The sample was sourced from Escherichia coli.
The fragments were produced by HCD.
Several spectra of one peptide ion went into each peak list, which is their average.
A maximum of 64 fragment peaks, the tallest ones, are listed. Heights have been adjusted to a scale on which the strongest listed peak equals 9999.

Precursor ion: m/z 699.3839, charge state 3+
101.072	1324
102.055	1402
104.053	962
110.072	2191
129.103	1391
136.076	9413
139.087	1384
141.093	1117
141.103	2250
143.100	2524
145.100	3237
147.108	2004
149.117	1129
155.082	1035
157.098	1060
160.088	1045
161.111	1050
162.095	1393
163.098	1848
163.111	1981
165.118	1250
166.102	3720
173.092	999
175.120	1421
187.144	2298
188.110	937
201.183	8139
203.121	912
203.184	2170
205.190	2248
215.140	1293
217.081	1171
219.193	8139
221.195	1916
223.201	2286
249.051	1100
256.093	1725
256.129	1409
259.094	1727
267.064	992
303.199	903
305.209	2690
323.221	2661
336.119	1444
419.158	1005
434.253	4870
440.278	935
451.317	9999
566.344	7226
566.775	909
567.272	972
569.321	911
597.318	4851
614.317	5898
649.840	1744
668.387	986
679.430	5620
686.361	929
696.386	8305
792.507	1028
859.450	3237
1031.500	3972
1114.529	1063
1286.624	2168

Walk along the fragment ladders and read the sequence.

The precursor appears at m/z 699.3839 with charge 3+; its neutral mass is 2095.130 Da.

We read the y series from the C-terminus, starting from water plus a proton (19.018):
y1 451.317: +432.299 = K(+304.21)
y2 566.344: +115.027 = D
y3 679.430: +113.086 = L/I
y4 792.507: +113.077 = L/I
What remains between the final y ion and the whole peptide (MH+)? 1303.63 = a gap, left open

b series read N-terminus first; origin at a proton (1.007):
b1 434.253: +433.246 = E with the terminal +304.21
b2 597.318: +163.065 = Y
b3 696.386: +99.068 = V
b4 859.450: +163.064 = Y
b6 1031.500: +172.050 = tentatively D + G, order unknown

Across the two ladders, b 1031.500 to the complement of y 792.507: 273.14 = a gap, left open

Putting the steps together: (+304.21)-EYVY<172.050><273.14>LLDK(+304.21). This is not a full sequence. L = Leu or Ile.

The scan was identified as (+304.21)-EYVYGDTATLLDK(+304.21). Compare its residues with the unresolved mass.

GD accounts for the 172.050 gap (calc. 172.048).
TAT accounts for the 273.14 gap (calc. 273.132).
Whole peptide: calculated 2095.130 Da, measured 2095.130.

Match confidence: 99%
Peak annotations:
451.317: y1
566.344: y2
679.430: y3
792.507: y4
434.253: b1
597.318: b2
696.386: b3
859.450: b4
1031.500: b6
1114.529: b7-H2O
1286.624: b9-H2O
569.321: a2
668.387: a3
336.119: YGD internal
102.055: E immonium
136.076: Y immonium
305.209: cleaved tag